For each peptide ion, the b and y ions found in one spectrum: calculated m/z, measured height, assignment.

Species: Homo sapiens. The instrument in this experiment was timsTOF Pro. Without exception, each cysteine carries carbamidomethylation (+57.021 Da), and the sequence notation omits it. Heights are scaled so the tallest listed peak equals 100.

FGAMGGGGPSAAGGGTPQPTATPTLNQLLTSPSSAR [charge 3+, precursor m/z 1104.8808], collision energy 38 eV
333.188,58 (y3)
353.180,75 (y7++)
407.175,39 (b4)
517.273,57 (y5)
578.239,73 (b7)
604.305,69 (y6)
635.261,48 (b8)
643.857,88 (y12++)
694.381,42 (y13++)
705.353,91 (y7)
742.907,100 (y14++)
793.431,8 (y15++)
818.437,66 (y8)
819.345,21 (b10)
890.383,33 (b11)
928.000,91 (y18++)
931.521,8 (y9)
961.420,29 (b12)
1018.441,15 (b13)
1059.579,40 (y10)
1075.463,57 (b14)
1091.079,86 (y21++)
1132.484,8 (b15)
1173.622,33 (y11)
1176.611,48 (y24++)
1212.130,68 (y25++)
1233.532,74 (b16)
1286.706,22 (y12)
1458.643,59 (b18)
1484.807,29 (y14)

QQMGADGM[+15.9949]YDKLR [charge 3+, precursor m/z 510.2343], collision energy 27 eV
416.298,85 (y3)
449.726,50 (y7++)
507.240,94 (y8++)
531.325,79 (y4)
542.758,100 (y9++)
571.269,80 (y10++)
636.789,87 (y11++)
694.388,48 (y5)
1013.472,56 (y8)
1084.509,21 (y9)

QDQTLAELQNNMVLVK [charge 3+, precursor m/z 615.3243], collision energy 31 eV
372.151,57 (b3)
473.199,38 (b4)
473.263,50 (y8++)
586.283,85 (b5)
589.374,45 (y5)
657.320,64 (b6)
703.417,88 (y6)
786.363,100 (b7)
817.460,74 (y7)
945.519,30 (y8)
1058.603,44 (y9)

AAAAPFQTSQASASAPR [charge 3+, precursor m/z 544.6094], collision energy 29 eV
272.172,37 (y2)
285.156,52 (b4)
330.177,36 (y7++)
343.209,20 (y3)
382.208,31 (b5)
394.206,29 (y8++)
430.241,21 (y4)
437.723,31 (y9++)
501.278,24 (y5)
529.277,31 (b6)
588.310,100 (y6)
657.336,29 (b7)
659.347,41 (y7)
674.336,27 (y13++)
709.855,28 (y14++)
758.383,23 (b8)
787.406,69 (y8)
874.438,22 (y9)
973.474,25 (b10)
975.485,29 (y10)
1044.511,14 (b11)
1103.544,26 (y11)
1202.580,20 (b13)

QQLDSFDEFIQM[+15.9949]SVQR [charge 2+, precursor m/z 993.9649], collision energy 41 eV
303.178,60 (y2)
370.208,100 (b3)
402.246,53 (y3)
489.278,65 (y4)
636.313,72 (y5)
719.336,27 (b6)
764.372,80 (y6)
834.363,29 (b7)
963.405,44 (b8)
1024.524,68 (y8)
1268.594,68 (y10)

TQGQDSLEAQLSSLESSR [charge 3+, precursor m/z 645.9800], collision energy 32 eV
287.135,52 (b3)
349.183,39 (y3)
383.190,34 (y7++)
415.194,36 (b4)
478.226,59 (y4)
591.310,81 (y5)
617.253,74 (b6)
660.344,36 (y12++)
678.342,47 (y6)
765.374,100 (y7)
859.379,34 (b8)
878.458,44 (y8)
930.416,46 (b9)
1006.516,40 (y9)
1058.475,38 (b10)
1077.553,18 (y10)
1206.596,29 (y11)

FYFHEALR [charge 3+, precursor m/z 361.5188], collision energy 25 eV
288.203,33 (y2)
313.174,23 (y5++)
359.240,38 (y3)
386.709,30 (y6++)
468.240,20 (y7++)
488.283,100 (y4)
625.342,53 (y5)
772.410,21 (y6)

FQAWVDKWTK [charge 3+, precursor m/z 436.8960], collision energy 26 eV
248.160,45 (y2)
276.134,5 (b2)
281.671,44 (y4++)
347.171,50 (b3)
434.240,31 (y3)
481.758,38 (y7++)
517.277,35 (y8++)
531.264,23 (b8++)
533.251,44 (b4)
562.335,100 (y4)
677.362,32 (y5)
776.430,40 (y6)
962.509,66 (y7)
1033.547,39 (y8)

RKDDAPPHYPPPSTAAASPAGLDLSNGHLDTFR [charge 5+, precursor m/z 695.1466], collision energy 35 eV
390.704,73 (b7++)
400.230,18 (b3)
423.217,19 (y7++)
459.233,33 (b8++)
480.238,33 (y8++)
515.257,38 (b4)
523.754,31 (y9++)
538.262,27 (y4)
540.765,100 (b9++)
580.296,24 (y10++)
586.294,7 (b5)
637.810,32 (y11++)
637.817,38 (b11++)
651.346,22 (y5)
722.863,23 (y13++)
758.381,40 (y14++)
780.384,39 (b14++)
780.400,21 (b7)
788.405,39 (y6)
806.908,32 (y15++)
815.902,4 (b15++)
845.426,14 (y7)
850.424,25 (y16++)
851.421,37 (b16++)
886.939,19 (b17++)
917.459,33 (b8)
930.455,7 (b18++)
959.469,23 (y8)
1046.501,13 (y9)
1080.522,21 (b9)
1274.628,8 (b11)

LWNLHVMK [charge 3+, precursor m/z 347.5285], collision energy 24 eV
278.153,100 (y2)
514.281,47 (y4)
627.365,30 (y5)
664.357,45 (b5)
741.408,95 (y6)

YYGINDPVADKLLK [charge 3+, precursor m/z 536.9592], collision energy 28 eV
442.284,69 (y8++)
497.239,75 (b4)
501.376,74 (y4)
687.440,51 (y6)
786.508,34 (y7)
883.561,100 (y8)
998.588,39 (y9)

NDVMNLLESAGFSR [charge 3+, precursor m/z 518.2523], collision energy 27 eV
329.146,41 (b3)
409.219,26 (y3)
460.186,34 (b4)
466.241,44 (y4)
537.278,26 (y5)
574.229,100 (b5)
624.310,61 (y6)
687.313,48 (b6)
753.353,31 (y7)
800.397,22 (b7)
866.437,35 (y8)
979.521,28 (y9)
1093.564,46 (y10)